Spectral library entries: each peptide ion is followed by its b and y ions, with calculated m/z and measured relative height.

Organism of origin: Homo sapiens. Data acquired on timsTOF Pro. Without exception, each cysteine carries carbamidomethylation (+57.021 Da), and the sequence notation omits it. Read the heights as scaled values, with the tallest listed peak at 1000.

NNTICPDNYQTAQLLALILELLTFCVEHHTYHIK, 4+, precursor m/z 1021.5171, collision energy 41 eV
picco 1432.281: 160 (y(24)++)
picco 1392.585: 171 (b(12)+)
picco 1282.209: 135 (y(21)++)
picco 1225.667: 242 (y(20)++)
picco 1220.500: 271 (b(10)+)
picco 1169.125: 281 (y(19)++)
picco 1133.606: 167 (y(18)++)
picco 1092.442: 93 (b(9)+)
picco 1077.064: 366 (y(17)++)
picco 1064.527: 295 (y(8)+)
picco 1020.522: 366 (y(16)++)
picco 963.980: 452 (y(15)++)
picco 935.485: 331 (y(7)+)
picco 929.378: 157 (b(8)+)
picco 899.459: 189 (y(14)++)
picco 842.917: 399 (y(13)++)
picco 815.335: 267 (b(7)+)
picco 798.426: 110 (y(6)+)
picco 786.375: 345 (y(12)++)
picco 735.851: 327 (y(11)++)
picco 661.367: 416 (y(5)+)
picco 603.255: 424 (b(5)+)
picco 443.225: 1000 (b(4)+)
picco 330.141: 754 (b(3)+)
picco 229.093: 82 (b(2)+)

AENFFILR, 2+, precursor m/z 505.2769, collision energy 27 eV
picco 938.509: 226 (y(7)+)
picco 809.467: 182 (y(6)+)
picco 695.424: 463 (y(5)+)
picco 548.355: 1000 (y(4)+)
picco 462.198: 291 (b(4)+)
picco 401.287: 764 (y(3)+)
picco 315.130: 517 (b(3)+)
picco 288.203: 318 (y(2)+)

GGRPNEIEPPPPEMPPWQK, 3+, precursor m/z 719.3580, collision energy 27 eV
picco 1370.670: 40 (b(13)+)
picco 1303.650: 81 (y(11)+)
picco 1206.598: 81 (y(10)+)
picco 1109.545: 114 (y(9)+)
picco 1047.522: 90 (b(10)+)
picco 1012.492: 130 (y(8)+)
picco 950.469: 125 (b(9)+)
picco 853.416: 159 (b(8)+)
picco 724.374: 108 (b(7)+)
picco 716.850: 181 (y(12)++)
picco 655.356: 115 (y(5)+)
picco 652.329: 1000 (y(11)++)
picco 611.290: 178 (b(6)+)
picco 603.802: 201 (y(10)++)
picco 572.791: 92 (b(11)++)
picco 555.276: 328 (y(9)++)
picco 524.265: 247 (b(10)++)
picco 506.750: 139 (y(8)++)
picco 475.738: 229 (b(9)++)
picco 427.212: 229 (b(8)++)
picco 328.182: 253 (y(5)++)